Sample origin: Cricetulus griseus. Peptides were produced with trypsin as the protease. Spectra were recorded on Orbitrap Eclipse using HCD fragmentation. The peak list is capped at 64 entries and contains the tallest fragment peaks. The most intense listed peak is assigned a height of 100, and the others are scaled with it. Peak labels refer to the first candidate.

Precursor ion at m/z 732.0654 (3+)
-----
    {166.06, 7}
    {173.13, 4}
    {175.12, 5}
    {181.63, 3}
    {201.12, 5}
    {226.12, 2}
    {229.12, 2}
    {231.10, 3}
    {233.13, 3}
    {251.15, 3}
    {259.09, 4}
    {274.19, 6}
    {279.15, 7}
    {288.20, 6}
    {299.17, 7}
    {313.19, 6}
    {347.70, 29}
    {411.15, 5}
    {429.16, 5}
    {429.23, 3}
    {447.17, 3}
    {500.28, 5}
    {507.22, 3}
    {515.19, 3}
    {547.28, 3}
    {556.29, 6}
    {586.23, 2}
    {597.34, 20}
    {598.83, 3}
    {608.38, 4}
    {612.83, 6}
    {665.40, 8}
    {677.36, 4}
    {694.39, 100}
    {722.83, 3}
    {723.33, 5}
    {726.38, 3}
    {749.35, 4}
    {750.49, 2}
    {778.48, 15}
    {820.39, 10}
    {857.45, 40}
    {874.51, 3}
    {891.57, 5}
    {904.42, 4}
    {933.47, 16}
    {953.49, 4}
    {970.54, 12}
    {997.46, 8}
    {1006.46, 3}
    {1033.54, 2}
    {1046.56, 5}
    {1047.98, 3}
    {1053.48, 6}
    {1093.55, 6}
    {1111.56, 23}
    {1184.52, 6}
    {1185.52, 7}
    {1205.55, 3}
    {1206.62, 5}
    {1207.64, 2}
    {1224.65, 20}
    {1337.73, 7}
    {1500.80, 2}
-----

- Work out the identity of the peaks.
  y(1) +R	175.12
y(2) +V	274.19
y(4) +PE	500.28
y(5) +P	597.34
y(5)²⁺	299.17
y(6) +P	694.39
y(6)²⁺	347.70
y(7) +Y	857.45
y(7)²⁺	429.23
y(8) +I	970.54
y(16)²⁺	874.51
b(2) +EE	259.09
b(4) +ST	447.17
b(11)	1111.56
b(11)²⁺	556.29
b(12) +I	1224.65
b(12)²⁺	612.83
b(13) +I	1337.73
b(14) +Y	1500.80
y(6)-NH3	677.36
b(4)-H2O	429.16
b(11)-H2O	1093.55
b(11)-H2O²⁺	547.28
a(2)	231.10
p-NH3³⁺	726.38
int EV-CO	201.12
int EV	229.12
int PSK	313.19
int PSKPVV	608.38

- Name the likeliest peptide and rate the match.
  {"EESTPSKPVVGIIYPPPEVR": "secure, 99%"}